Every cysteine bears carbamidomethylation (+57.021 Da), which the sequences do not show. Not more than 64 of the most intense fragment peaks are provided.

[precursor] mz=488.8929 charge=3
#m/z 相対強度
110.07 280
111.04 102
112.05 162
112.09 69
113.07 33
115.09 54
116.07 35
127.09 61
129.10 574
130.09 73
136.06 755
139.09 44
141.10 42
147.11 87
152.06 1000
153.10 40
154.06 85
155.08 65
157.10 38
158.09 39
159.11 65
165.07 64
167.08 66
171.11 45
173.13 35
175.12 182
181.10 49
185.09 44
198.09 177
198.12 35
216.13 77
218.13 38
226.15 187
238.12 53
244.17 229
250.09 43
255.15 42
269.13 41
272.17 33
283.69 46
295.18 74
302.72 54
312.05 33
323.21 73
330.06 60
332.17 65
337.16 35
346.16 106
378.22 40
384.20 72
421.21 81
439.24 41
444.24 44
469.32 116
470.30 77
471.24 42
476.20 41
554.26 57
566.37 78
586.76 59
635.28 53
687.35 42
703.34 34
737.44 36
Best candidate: S[Phospho]PKT[Phospho]PGGGGPPKPK
Posterior probability: 0.90
Modifications: phosphorylation on S1 and phosphorylation on T4 | Mass error: -0.4 ppm | Bond coverage: 5 of 13 | Protein: Mediator of RNA polymerase II transcription subunit 6 (med-6, Q9HED8) | Protein positions: 333-346 | Protein's organism: Neurospora crassa | Order not shown by the fragments: S1-G6, P11-K12
Assignments: 129.10 y1-H2O | 130.09 y1-NH3 | 147.11 y1 | 167.08 b2-H3PO4 | 226.15 y2-H2O | 244.17 y2 | 283.69 y5^2 | 295.18 b3-H3PO4 | 469.32 y4 | 476.20 b4-H3PO4 | 566.37 y5 | 737.44 y8

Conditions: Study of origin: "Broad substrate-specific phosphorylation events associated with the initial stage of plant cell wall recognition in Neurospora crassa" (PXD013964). Taxonomy: Neurospora crassa. Sample conditions: strain: FGSC 2489; genotype: wild type; medium: Vogel's salts, pre-grown on 2% sucrose; treatment: D-galacturonic acid + L-rhamnose; dose: 1 mM each; time: 2 minute; extract: IMAC phosphopeptide enrichment. The enzyme used for digestion was trypsin. MS instrument: Q Exactive.